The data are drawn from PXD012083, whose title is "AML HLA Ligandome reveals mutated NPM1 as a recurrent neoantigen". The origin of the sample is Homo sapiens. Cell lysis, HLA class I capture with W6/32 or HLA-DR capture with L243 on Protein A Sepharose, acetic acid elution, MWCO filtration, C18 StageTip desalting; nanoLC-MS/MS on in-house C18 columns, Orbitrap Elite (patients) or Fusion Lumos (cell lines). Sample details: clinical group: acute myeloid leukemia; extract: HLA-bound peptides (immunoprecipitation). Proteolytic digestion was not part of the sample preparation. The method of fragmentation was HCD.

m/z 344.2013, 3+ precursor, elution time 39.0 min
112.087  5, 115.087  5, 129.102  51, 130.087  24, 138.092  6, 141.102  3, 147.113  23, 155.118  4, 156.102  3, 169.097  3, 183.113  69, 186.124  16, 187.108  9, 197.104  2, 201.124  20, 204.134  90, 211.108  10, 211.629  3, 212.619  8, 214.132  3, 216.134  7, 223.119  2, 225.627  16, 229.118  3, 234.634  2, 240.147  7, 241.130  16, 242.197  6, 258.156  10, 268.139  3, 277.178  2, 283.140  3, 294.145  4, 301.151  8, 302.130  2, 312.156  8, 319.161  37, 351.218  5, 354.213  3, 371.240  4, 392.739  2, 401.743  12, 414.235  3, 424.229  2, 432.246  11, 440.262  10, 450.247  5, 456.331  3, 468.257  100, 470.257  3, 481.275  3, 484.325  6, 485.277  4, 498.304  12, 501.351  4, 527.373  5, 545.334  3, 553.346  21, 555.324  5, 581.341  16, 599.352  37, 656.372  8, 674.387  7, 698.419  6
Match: EVTRILDGK (0.99)
Modifications: none | Chemical formula: C44H79N13O15 | Theoretical neutral mass: 1029.5819 Da | Bonds covered: 7 of 8 | Neutral mass: 1029.582 Da
Explained peaks: imm R-NH3 at 112.087, y_1-H2O at 129.102, y_1-NH3 at 130.087, y_1 at 147.113, y_2-H2O at 186.124, y_2-NH3 at 187.108, a_2 at 201.124, y_2 at 204.134, b_2-H2O at 211.108, b_2 at 229.118, b_4-H2O++ at 234.634, int TR-H2O at 240.147, int TR at 258.156, y_3-H2O at 301.151, b_3-H2O at 312.156, y_3 at 319.161, y_6++ at 351.218, int TRI at 371.240, y_7-H2O++ at 392.739, y_7++ at 401.743, b_7++ at 414.235, y_4 at 432.246, b_4-H2O at 468.257, int TRIL at 484.325, int RILD at 498.304, y_5 at 545.334, b_5-H2O at 581.341, b_5 at 599.352